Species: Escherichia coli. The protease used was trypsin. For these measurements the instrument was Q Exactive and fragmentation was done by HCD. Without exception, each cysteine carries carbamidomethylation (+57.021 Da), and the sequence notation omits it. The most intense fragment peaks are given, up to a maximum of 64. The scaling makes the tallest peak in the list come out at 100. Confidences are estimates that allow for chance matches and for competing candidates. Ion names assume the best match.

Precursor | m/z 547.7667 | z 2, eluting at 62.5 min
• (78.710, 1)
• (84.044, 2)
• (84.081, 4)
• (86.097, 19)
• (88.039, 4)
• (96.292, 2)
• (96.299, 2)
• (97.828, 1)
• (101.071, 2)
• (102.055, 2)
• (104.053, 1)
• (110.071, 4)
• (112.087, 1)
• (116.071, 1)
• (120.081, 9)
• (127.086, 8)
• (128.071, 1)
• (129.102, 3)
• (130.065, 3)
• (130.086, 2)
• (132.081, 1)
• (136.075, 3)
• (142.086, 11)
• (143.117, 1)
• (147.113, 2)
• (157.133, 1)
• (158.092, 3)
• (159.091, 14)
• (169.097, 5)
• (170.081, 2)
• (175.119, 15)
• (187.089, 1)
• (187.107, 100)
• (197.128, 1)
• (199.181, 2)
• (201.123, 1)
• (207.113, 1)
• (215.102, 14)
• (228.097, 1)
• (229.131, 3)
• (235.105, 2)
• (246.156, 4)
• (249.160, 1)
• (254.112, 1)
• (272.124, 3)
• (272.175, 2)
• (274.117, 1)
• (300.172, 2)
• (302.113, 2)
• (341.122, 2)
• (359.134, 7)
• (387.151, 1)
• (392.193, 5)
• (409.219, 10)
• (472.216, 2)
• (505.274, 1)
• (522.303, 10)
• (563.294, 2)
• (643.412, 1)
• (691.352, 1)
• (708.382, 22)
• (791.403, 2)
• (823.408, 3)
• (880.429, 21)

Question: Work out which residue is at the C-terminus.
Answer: R (arginine).

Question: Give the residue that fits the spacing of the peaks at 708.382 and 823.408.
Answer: The residue mass of aspartate (D) is 115.027, which matches the gap of 115.026.

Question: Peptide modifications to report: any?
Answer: No, none to report.

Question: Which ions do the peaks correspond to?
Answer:
175.12: y1 +R
246.16: y2 +A
409.22: y3 +Y
522.30: y4 +L
708.38: y5 +W
823.41: y6 +D
880.43: y7 +G
215.10: b2 +DV
272.12: b3 +G
387.15: b4 +D
158.09: y1-NH3
229.13: y2-NH3
392.19: y3-NH3
505.27: y4-NH3
691.35: y5-NH3
254.11: b3-H2O
88.04: a1
187.11: a2
272.18: WL-CO internal
274.12: DW-CO internal
300.17: WL internal
302.11: DW internal
359.13: GDW internal
472.22: GDWL internal
86.10: Imm-L/I
112.09: Imm-R-NH3
136.08: Imm-Y
159.09: Imm-W

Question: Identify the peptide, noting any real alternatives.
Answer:
* DVGDWLYAR: confident

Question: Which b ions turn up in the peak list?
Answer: b2, b3 and b4.

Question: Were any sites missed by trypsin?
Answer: There are none.